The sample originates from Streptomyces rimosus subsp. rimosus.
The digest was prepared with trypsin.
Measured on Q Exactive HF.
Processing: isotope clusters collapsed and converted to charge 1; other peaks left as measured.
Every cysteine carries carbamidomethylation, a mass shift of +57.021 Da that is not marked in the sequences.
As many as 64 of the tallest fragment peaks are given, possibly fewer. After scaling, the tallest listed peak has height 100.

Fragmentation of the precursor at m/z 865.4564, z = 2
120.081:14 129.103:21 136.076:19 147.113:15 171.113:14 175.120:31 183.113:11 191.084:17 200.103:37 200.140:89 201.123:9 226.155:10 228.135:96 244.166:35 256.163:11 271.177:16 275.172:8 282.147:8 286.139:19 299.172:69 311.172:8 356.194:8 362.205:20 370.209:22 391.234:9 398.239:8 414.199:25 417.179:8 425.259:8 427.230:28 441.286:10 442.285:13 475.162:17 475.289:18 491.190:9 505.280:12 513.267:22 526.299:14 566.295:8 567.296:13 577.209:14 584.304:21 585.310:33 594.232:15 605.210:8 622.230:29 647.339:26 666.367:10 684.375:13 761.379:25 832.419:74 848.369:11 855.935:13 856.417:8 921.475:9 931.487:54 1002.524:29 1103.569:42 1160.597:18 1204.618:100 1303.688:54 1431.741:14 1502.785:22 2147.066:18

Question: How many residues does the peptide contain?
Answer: Peptide length = 17 residues.

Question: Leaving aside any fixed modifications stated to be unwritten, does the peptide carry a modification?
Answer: No, nothing to report.

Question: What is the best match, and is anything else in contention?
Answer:
1) NIAQVTTAVANGDLSQK	99%

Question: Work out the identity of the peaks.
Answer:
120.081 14 unknown
129.103 21 y1-H2O
136.076 19 unknown
147.113 15 y1
171.113 14 int AV
175.120 31 unknown
183.113 11 int VT-H2O
191.084 17 unknown
200.103 37 int AQ
200.140 89 a2
201.123 9 int VT
226.155 10 unknown
228.135 96 b2
244.166 35 unknown
256.163 11 unknown
271.177 16 a3
275.172 8 y2
282.147 8 b3-NH3
286.139 19 int GDL
299.172 69 b3
311.172 8 unknown
356.194 8 int AVAN
362.205 20 y3
370.209 22 unknown
391.234 9 unknown
398.239 8 unknown
414.199 25 unknown
417.179 8 unknown
425.259 8 unknown
427.230 28 b4
441.286 10 unknown
442.285 13 unknown
475.162 17 unknown
475.289 18 y4
491.190 9 unknown
505.280 12 unknown
513.267 22 unknown
526.299 14 b5
566.295 8 unknown
567.296 13 unknown
577.209 14 unknown
584.304 21 unknown
585.310 33 unknown
594.232 15 unknown
605.210 8 unknown
622.230 29 unknown
647.339 26 y6
666.367 10 unknown
684.375 13 unknown
761.379 25 y7
832.419 74 y8
848.369 11 unknown
855.935 13 unknown
856.417 8 unknown
921.475 9 unknown
931.487 54 y9
1002.524 29 y10
1103.569 42 y11
1160.597 18 unknown
1204.618 100 y12
1303.688 54 y13
1431.741 14 y14
1502.785 22 y15
2147.066 18 unknown

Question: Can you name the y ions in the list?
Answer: y1, y2, y3, y4, y6, y7, y8, y9, y10, y11, y12, y13, y14 and y15.

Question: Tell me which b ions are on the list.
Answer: b2, b3, b4 and b5.

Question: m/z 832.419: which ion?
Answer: Peak m/z 832.419 -> y8: the last 8 residues (ANGDLSQK), charge 1+.

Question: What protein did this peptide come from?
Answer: histidine kinase (rcsC, A0ABY3YXY5), residues 505 to 521; the same sequence is also encoded elsewhere (other genes: 1).